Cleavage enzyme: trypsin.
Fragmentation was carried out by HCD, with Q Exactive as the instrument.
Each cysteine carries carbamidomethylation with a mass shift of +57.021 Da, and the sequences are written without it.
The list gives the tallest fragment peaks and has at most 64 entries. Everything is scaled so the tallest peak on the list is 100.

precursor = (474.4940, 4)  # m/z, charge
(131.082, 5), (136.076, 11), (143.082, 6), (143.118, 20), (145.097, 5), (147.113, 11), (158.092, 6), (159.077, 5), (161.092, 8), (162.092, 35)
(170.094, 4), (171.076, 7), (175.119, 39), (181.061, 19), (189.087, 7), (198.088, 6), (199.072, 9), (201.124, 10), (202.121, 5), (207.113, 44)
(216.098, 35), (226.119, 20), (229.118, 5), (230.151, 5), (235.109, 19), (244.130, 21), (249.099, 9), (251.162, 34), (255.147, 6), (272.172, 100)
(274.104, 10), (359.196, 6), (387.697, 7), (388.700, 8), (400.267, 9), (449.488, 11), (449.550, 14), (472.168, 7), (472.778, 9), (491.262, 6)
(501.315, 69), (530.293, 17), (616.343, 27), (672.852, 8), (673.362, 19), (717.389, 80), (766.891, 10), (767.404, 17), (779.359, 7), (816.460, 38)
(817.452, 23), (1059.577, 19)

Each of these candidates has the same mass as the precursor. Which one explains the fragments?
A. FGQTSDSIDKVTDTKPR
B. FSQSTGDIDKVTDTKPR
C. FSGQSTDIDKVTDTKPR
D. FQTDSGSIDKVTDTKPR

The answer is FSQSTGDIDKVTDTKPR, option B. Series b and y, matched ions: 12 for A, 15 for B, 13 for C and 12 for D.

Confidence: firm
Peaks accounted for: 131.082: int TG-CO, 158.092: y1-NH3, 159.077: int TG, 161.092: int ST-CO, 171.076: int ST-H2O, 175.119: y1, 189.087: int ST, 198.088: int SQ-H2O, 201.124: int VT, 207.113: a2, 216.098: int SQ, 229.118: int DI, 230.151: int TK, 235.109: b2, 244.130: int DK, 251.162: y4 2+, 255.147: y2-NH3, 272.172: y2, 274.104: int TGD, 359.196: y6 2+, 400.267: y3, 472.778: y8 2+, 501.315: y4, 530.293: y9 2+, 616.343: y5, 672.852: y12 2+, 717.389: y6, 766.891: y14 2+, 816.460: y7, 1059.577: y9